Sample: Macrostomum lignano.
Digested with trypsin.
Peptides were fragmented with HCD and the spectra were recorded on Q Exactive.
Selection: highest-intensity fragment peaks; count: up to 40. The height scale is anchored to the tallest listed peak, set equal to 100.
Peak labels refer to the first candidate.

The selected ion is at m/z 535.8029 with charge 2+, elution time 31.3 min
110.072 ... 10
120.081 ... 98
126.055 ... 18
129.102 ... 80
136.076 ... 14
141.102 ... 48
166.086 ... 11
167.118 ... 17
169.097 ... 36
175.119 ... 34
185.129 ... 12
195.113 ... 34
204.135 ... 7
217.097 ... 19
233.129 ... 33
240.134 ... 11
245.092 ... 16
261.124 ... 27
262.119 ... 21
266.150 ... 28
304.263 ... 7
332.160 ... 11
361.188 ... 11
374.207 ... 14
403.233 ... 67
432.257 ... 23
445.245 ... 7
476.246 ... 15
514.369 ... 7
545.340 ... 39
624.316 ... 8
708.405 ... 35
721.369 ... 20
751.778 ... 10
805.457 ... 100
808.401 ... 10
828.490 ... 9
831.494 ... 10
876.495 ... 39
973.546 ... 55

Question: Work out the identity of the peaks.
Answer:
- 175.119: y1 +R
- 432.257: y4 +ASV
- 545.340: y5 +L
- 708.405: y6 +Y
- 805.457: y7 +P
- 403.233: y7^2
- 876.495: y8 +A
- 973.546: y9 +P
- 195.113: b2 +PP
- 266.150: b3 +A
- 167.118: a2
- 141.102: PA-28 internal
- 169.097: PA internal
- 185.129: LA internal
- 233.129: PY-28 internal
- 261.124: PY internal
- 332.160: APY internal
- 374.207: PYL internal
- 445.245: APYL internal
- 136.076: Imm-Y

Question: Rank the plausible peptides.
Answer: PPAPYLASVR [99%]

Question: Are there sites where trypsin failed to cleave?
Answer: The peptide contains none.

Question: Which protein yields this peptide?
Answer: Triosephosphate isomerase (A0A1I8GTQ0), residues 51 to 60 (other genes whose proteins hold it: 2).

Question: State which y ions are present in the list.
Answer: y1, y4, y5, y6, y7, y8 and y9.

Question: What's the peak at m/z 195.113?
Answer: The ion at m/z 195.113 is b2, corresponding to the first 2 residues (PP), charge 1+.